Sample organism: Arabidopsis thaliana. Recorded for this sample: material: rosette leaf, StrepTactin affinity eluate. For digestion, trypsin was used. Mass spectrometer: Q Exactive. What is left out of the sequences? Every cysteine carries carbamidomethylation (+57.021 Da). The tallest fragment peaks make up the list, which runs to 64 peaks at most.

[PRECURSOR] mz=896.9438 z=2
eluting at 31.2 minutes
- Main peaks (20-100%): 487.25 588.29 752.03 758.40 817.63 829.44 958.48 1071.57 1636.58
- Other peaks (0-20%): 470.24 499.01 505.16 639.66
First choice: SLFNEMLEAGLTPNEK, 0.90
Chemical formula: C78H125N19O27S; Theoretical neutral mass: 1791.8713 Da; Error: +1.0 ppm; Share of listed intensity explained: 63%; Backbone bonds with an ion: 6 of 15; Protein match: Pentatricopeptide repeat-containing protein At5g46580, chloroplastic (At5g46580, Q9LS25); Location: 347-362; Measured neutral mass: 1791.873 Da
Assignments: 487.25 [y4]; 958.48 [y9]; 829.44 [y8]; 1071.57 [y10]; 588.29 [y5]; 758.40 [y7]